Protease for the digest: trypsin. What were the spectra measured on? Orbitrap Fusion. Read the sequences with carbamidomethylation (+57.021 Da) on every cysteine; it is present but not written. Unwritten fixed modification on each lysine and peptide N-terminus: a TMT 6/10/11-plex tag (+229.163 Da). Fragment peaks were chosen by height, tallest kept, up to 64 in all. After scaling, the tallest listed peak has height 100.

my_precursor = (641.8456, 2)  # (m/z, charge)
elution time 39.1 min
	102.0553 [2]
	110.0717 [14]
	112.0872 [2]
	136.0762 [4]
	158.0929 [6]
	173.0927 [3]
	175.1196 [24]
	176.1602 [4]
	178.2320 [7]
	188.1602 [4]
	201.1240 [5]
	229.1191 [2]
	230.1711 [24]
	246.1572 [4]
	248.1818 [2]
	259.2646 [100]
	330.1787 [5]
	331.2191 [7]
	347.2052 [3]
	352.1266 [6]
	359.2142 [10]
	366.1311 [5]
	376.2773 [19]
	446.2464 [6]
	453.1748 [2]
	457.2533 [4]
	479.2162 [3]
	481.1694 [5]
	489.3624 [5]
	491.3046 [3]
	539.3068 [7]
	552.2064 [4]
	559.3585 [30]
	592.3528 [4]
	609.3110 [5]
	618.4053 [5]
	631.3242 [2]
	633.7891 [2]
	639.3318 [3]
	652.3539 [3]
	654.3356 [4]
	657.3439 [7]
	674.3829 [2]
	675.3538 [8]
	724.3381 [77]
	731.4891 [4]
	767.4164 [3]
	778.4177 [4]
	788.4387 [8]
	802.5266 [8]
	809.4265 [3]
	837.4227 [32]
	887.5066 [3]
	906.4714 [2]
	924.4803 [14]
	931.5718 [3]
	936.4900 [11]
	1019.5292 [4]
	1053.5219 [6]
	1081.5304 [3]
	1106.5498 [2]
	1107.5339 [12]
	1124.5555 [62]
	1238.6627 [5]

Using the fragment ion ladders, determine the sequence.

The precursor ion (m/z 641.8456, charge 2+) has a neutral mass of 1281.677 Da.

y series, C-terminal residue first, counted from water plus a proton (19.018):
y1 175.1196: +156.1018 = R
y2 246.1572: +71.0376 = A
y3 347.2052: +101.0480 = T
y5 559.3585: +212.1533 = a gap that may be L/I + V (this step gives no order)
y6 674.3829: +115.0244 = D
y8 924.4803: +250.0974 = a gap that may be S + Y (this step gives no order)
Gap between the last y ion and the whole peptide (MH+): 358.20 = E with the terminal +229.16

b series, N-terminal residue first, counted from a proton (1.007):
b1 359.2142: +358.2069 = E with the terminal +229.16
b2 446.2464: +87.0322 = S
b3 609.3110: +163.0646 = Y
b4 724.3381: +115.0271 = D
b5 837.4227: +113.0846 = L/I
b6 936.4900: +99.0673 = V
Gap between the last b ion and the whole peptide (MH+, less water): 328.18 = an unread stretch

The match is ESYDIVTAR (calculated mass 1281.677 Da). Caveat: nothing in these steps tells L from I.

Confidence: very high
Ion assignments: 102.0553 -> Imm-E, 112.0872 -> Imm-R-NH3, 136.0762 -> Imm-Y, 158.0929 -> y1-NH3, 175.1196 -> y1, 230.1711 -> intact tag, 246.1572 -> y2, 330.1787 -> y3-NH3, 331.2191 -> a1, 347.2052 -> y3, 359.2142 -> b1, 366.1311 -> int(SYD), 446.2464 -> b2, 479.2162 -> int(SYDI), 559.3585 -> y5, 609.3110 -> b3, 674.3829 -> y6, 724.3381 -> b4, 809.4265 -> a5, 837.4227 -> b5, 906.4714 -> y8-H2O, 924.4803 -> y8, 936.4900 -> b6, 1019.5292 -> b7-H2O
Likely co-fragmented peptide: ENTTIVEGAGETDK (3+, m/z 641.34): 376.2773 -> y1, 491.3046 -> y2, 592.3528 -> y3, 675.3538 -> b4, 778.4177 -> y5, 788.4387 -> b5, 887.5066 -> b6